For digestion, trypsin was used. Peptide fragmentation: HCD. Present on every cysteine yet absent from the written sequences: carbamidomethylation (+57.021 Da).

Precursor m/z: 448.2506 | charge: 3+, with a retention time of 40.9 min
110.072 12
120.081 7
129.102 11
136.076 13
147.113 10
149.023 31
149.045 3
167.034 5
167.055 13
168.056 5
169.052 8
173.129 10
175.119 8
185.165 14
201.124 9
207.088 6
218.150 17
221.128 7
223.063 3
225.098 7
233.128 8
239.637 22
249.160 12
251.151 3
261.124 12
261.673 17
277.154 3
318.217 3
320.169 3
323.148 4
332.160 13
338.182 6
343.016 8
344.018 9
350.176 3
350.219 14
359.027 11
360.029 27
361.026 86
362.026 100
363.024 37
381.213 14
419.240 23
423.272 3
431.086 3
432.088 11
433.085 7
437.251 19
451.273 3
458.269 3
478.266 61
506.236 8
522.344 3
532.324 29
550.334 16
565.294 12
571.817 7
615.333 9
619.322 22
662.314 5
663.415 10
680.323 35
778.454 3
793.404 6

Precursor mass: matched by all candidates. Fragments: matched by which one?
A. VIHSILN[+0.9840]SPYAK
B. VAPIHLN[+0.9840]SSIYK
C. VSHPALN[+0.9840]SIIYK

Answer: A

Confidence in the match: confident, 99%
Assigned peaks: 478.266: y4, 680.323: y6, 532.324: b5-18, 419.240: b4-18, 239.637: y4(2+), 437.251: b4, 218.150: y2, 550.334: b5, 350.219: b3, 185.165: a2, 381.213: y3, 332.160: int(PYA), 136.076: Y immonium, 110.072: H immonium, 565.294: y5, 129.102: y1-18, 663.415: b6, 147.113: y1, 201.124: y2-17, 338.182: int(IHS), 793.404: y7, 662.314: y6-18, 320.169: int(IHS-18)